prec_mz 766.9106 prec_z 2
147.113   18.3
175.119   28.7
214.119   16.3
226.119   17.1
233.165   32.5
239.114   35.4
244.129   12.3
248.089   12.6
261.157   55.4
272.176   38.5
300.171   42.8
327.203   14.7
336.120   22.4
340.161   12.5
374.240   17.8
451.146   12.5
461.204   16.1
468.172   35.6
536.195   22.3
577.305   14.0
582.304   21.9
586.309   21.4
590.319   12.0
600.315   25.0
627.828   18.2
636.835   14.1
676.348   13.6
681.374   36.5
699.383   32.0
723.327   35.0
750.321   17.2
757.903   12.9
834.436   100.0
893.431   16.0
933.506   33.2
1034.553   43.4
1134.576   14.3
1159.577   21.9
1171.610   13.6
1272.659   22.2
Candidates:
* FITHTVPFSEINK (99%)
Modifications: none
Formula: C72H109N17O20
Bonds covered: 9 of 12
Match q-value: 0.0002
Residues the ladder does not order: F1-I2, P7-F8, S9-E10
Ions assigned:
147.113 → y1
233.165 → a2
239.114 → TH internal
244.129 → y2-NH3
261.157 → b2
340.161 → THT internal
374.240 → y3
461.204 → PFSE internal
577.305 → y10-H2O^2
582.304 → b5-H2O
586.309 → y10^2
590.319 → y5
600.315 → b5
627.828 → b11-H2O^2
636.835 → b11^2
681.374 → b6-H2O
699.383 → b6
757.903 → prec-H2O^2
834.436 → y7
933.506 → y8
1034.553 → y9
1159.577 → b10
1171.610 → y10
1272.659 → b11

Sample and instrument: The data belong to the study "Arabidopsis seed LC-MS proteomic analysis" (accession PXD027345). Sampled organism(s): Arabidopsis thaliana. The study follows total protein levels in Arabidopsis seeds at five physiological stages of germination: dry seed and 6, 26, 48 and 72 hours after imbibition, each in three biological replicates. The proteome was compared with total and polysome-associated mRNA from the same extracts to test whether changes in polysome association precede changes in protein abundance. Recorded for this sample: strain: Columbia-0; material: germinating seeds; genotype: wild type; extract: total protein, chloroform/methanol precipitation, tryptic digest. The digest was prepared with trypsin. Acquisition: HCD on Q Exactive HF.